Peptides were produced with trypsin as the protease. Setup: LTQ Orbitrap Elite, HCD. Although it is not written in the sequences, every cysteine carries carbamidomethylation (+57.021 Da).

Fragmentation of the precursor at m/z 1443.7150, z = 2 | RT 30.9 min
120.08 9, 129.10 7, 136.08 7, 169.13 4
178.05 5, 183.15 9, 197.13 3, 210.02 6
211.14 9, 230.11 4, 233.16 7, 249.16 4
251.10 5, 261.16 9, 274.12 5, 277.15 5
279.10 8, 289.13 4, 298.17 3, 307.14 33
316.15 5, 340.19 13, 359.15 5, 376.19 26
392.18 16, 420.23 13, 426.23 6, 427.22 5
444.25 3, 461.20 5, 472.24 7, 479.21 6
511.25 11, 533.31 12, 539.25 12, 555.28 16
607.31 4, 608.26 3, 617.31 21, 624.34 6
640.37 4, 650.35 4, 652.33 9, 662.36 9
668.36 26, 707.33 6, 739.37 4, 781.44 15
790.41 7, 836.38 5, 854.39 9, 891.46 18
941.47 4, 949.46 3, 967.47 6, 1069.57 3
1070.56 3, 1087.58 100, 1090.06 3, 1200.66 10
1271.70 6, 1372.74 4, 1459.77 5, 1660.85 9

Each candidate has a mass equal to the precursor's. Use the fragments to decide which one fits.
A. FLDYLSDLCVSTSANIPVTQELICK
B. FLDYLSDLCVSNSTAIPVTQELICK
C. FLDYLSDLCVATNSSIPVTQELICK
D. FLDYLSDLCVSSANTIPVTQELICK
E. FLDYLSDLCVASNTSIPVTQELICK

Choice B (FLDYLSDLCVSNSTAIPVTQELICK).

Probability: 99%
What each peak is:
307.14	y2
420.23	y3
533.31	y4
662.36	y5
790.41	y6
891.46	y7
1087.58	y9
1200.66	y10
1271.70	y11
1372.74	y12
1459.77	y13
1660.85	y15
261.16	b2
376.19	b3
539.25	b4
652.33	b5
739.37	b6
854.39	b7
967.47	b8
129.10	y1-H2O
289.13	y2-H2O
1069.57	y9-H2O
836.38	b7-H2O
949.46	b8-H2O
233.16	a2
511.25	a4
624.34	a5
169.13	int. PV-CO
183.15	int. IP-CO
197.13	int. PV
211.14	int. IP
230.11	int. TQ
249.16	int. YL-CO
251.10	int. DY-CO
274.12	int. LC
277.15	int. YL
279.10	int. DY
298.17	int. PVT
316.15	int. LSD
359.15	int. TQE
392.18	int. LDY
426.23	int. PVTQ
472.24	int. TQEL
479.21	int. DYLS
555.28	int. PVTQE
668.36	int. PVTQEL
120.08	immonium F
136.08	immonium Y